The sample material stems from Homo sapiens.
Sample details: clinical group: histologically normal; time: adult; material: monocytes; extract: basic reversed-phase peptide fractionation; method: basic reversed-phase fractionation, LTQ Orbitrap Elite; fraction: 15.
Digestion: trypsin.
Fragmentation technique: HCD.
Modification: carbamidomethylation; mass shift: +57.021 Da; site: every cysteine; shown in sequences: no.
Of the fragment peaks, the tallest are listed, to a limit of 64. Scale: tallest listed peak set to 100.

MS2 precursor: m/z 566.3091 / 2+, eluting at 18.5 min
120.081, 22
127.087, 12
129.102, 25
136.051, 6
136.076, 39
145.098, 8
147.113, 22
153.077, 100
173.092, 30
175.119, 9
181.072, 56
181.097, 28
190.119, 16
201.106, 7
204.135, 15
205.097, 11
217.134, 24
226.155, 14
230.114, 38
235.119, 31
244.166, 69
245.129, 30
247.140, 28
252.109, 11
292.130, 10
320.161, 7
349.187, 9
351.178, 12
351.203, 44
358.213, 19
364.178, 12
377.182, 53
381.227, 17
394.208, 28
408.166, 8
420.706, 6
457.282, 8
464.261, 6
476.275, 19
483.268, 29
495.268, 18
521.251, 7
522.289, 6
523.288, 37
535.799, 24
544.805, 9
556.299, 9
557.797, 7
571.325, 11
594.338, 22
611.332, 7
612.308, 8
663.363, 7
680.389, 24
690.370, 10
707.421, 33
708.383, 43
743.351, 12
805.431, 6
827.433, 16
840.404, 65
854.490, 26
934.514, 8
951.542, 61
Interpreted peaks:
120.08  immonium F
129.10  y_1-H2O
147.11  y_1
153.08  a_1
181.07  b_1
226.16  y_2-H2O
244.17  y_2
351.18  internal VNH
358.21  internal PFI
381.23  y_3
457.28  internal PFIV
464.26  internal IVNH
476.28  y_8^2
495.27  y_4
557.80  prec-NH3^2
571.33  internal PFIVN
594.34  y_5
707.42  y_6
708.38  internal PFIVNH
854.49  y_7
934.51  y_8-NH3
951.54  y_8
Match: (carb)-HPFIVNHPK
Certainty: 99%
Elemental formula: C53H78N16O12; Calculated mass: 1130.5985 Da; Error: +4.5 ppm; Explained intensity: 44%; Bonds covered: 8 of 8; From protein: Double-stranded RNA-specific adenosine deaminase (ADAR, P55265); Residues: 1097-1105; Organism: Homo sapiens; Order not fixed by the main ion series: none